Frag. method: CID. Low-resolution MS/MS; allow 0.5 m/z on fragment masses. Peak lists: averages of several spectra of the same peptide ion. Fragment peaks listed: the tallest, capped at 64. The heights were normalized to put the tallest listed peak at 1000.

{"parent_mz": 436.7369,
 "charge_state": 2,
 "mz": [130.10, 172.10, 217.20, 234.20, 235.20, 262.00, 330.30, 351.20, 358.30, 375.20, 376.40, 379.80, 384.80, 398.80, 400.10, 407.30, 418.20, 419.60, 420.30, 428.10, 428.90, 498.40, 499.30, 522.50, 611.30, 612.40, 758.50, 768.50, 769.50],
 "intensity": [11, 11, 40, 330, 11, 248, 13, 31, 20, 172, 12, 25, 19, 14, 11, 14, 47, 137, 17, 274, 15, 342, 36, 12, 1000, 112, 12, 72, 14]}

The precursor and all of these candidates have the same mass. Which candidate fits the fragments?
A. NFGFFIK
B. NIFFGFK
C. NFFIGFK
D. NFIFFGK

D, that is, NFIFFGK. Looking at matched b and y ions, we get 5 for A, 6 for B, 6 for C and 8 for D.

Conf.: secure
Ion assignments: 351.20 -> y3, 498.40 -> y4, 611.30 -> y5, 379.80 -> y6(2+), 262.00 -> b2, 375.20 -> b3, 234.20 -> a2, 376.40 -> b3 iso1, 499.30 -> y4 iso1, 612.40 -> y5 iso1